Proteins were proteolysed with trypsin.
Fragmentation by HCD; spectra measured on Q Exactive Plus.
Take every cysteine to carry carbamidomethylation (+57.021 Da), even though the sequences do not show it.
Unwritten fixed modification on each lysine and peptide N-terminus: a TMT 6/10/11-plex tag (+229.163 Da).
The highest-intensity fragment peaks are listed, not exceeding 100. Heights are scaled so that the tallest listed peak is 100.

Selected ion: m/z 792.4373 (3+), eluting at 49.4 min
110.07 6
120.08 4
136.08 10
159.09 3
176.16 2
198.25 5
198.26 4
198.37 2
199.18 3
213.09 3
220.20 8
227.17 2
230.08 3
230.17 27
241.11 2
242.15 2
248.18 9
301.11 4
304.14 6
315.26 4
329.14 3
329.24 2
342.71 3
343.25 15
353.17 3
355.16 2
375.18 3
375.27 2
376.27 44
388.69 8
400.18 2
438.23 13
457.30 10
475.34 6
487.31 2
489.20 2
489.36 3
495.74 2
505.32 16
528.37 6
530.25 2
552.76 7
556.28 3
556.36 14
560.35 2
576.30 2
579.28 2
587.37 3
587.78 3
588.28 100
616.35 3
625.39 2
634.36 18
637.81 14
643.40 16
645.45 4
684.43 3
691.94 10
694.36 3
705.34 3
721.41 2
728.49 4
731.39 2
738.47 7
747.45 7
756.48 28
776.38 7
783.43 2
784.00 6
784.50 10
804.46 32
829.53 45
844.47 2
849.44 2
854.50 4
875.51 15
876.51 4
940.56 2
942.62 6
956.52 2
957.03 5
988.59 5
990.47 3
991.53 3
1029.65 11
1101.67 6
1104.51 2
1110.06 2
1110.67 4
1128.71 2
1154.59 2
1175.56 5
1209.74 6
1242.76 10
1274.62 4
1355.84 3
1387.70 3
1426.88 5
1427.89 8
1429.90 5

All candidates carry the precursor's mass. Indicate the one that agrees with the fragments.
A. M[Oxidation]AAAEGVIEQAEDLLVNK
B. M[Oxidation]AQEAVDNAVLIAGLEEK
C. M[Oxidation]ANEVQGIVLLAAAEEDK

M[Oxidation]AQEAVDNAVLIAGLEEK, labeled B.

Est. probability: 99%
Peak assignments:
  230.17 cleaved tag
  242.15 internal IAG
  301.11 internal DNA
  329.14 internal AQE
  376.27 y1+
  400.18 internal AQEA
  487.31 y2-H2O+
  505.32 y2+
  576.30 b3+
  616.35 y3-H2O+
  634.36 y3+
  705.34 b4+
  747.45 y4+
  776.38 b5+
  804.46 y5+
  875.51 y6+
  988.59 y7+
  990.47 b7+
  991.53 y17-NH3++
  1101.67 y8+
  1104.51 b8+
  1175.56 b9+
  1274.62 b10+
  1387.70 b11+
Apparently also in the isolation window: SLDWIQTDYLDNPPNK, 3+, precursor 793.09. Ions: y3+ 587.37, y4+ 684.43, b4+ 731.39, b5+ 844.47